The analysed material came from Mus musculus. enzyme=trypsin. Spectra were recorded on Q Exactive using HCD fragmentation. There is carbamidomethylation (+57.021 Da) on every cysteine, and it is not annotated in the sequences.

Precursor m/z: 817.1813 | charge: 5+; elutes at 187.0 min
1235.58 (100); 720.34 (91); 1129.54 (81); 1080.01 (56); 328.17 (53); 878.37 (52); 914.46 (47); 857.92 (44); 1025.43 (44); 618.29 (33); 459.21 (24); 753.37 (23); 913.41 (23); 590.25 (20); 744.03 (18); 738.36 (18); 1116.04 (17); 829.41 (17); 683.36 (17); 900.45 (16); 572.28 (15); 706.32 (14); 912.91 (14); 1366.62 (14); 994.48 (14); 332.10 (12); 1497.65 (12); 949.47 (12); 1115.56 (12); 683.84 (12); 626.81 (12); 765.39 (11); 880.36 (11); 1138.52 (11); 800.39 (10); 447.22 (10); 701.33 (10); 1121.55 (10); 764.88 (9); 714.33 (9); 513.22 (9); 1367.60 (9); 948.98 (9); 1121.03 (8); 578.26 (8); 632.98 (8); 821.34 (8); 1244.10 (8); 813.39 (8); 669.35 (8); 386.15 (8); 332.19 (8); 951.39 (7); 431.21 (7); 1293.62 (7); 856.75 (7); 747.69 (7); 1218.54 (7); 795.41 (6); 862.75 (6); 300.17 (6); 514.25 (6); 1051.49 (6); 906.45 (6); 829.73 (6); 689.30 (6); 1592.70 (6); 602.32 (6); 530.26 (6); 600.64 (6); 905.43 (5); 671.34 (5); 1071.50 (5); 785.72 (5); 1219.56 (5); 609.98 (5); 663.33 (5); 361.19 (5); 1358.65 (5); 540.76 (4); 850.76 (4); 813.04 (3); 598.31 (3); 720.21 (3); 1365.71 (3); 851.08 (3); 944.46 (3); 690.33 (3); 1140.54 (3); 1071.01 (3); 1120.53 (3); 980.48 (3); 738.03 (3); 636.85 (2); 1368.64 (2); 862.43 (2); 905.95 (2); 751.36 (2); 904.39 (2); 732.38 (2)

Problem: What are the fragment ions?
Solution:
mz,ion
332.19,y3
447.22,y4
578.26,y5
706.32,y6
821.34,y7
878.37,y8
1025.43,y9
513.22,y9^2
1138.52,y10
1235.58,y11
618.29,y11^2
1366.62,y12
1497.65,y13
912.91,y16^2
598.31,b11^2
626.81,b12^2
1365.71,b13
683.36,b13^2
764.88,b14^2
829.41,b15^2
857.92,b16^2
572.28,b16^3
914.46,b17^2
609.98,b17^3
994.48,b18^2
663.33,b18^3
1051.49,b19^2
701.33,b19^3
1080.01,b20^2
720.34,b20^3
1129.54,b21^2
753.37,b21^3
785.72,b22^3
862.43,b24^3
1358.65,b25^2
689.30,y6-NH3
1218.54,y11-NH3
904.39,y16-NH3^2
905.95,b17-NH3^2
1071.01,b20-H2O^2
1071.50,b20-NH3^2
1120.53,b21-H2O^2
1121.03,b21-NH3^2
328.17,int(VPM)
332.10,int(CNG)
459.21,int(PMVM)
530.26,int(PLFGD)
590.25,int(PMVMM)
765.39,b14^2 isotope
913.41,y16^2 isotope

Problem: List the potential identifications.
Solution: {"TRAFITHSGSHGIYEGICNGVPMVMMPLFGDQMDNAK": "99%"}

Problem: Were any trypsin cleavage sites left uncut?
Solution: 1; cleavage was missed after R2.

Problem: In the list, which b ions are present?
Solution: b11, b12, b13, b14, b15, b16, b17, b18, b19, b20, b21, b22, b24 and b25.

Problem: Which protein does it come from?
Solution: UDP-glucuronosyltransferase 1A7 (Ugt1a7, Q6ZQM8), residues 364 to 400; the same sequence is also encoded elsewhere (other genes: 10).